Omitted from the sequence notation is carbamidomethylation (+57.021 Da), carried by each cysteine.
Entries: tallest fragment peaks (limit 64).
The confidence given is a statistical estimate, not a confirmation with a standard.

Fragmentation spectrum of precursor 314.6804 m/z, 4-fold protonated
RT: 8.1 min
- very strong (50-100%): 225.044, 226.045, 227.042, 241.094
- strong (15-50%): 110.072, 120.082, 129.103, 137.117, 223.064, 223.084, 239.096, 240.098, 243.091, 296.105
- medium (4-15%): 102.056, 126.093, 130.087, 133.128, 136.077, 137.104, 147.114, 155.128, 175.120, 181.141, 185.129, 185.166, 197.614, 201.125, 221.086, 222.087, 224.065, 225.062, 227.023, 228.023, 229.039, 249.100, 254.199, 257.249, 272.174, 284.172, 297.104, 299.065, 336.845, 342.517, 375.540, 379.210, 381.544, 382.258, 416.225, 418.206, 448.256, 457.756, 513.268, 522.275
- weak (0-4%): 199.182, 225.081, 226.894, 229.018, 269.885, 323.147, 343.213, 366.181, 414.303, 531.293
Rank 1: LVEHVKEHHK [0.90]
Elemental formula: C56H90N18O15
Error: +7.3 ppm
Share of listed intensity explained: 14%
Neutral mass: 1254.692 Da
Residues whose order the peaks leave open: H4-H8
Interpreted peaks: 110.072 (imm(H)), 129.103 (y1-H2O), 185.166 (a2), 457.756 (y7²⁺), 381.544 (y9³⁺), 513.268 (y8-H2O²⁺), 147.114 (y1), 130.087 (y1-NH3), 522.275 (y8²⁺), 102.056 (imm(E)), 284.172 (y2)

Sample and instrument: The sample was taken from Homo sapiens. Experimental condition: extract: whole proteome; method: triplex SILAC (light/medium/heavy), basic reversed-phase fractionation, Q Exactive; silac mix: light DMSO, medium lenalidomide 1 uM, heavy lenalidomide 10 uM; fraction: 20. Protein cleavage by trypsin. How were the ions fragmented? By HCD.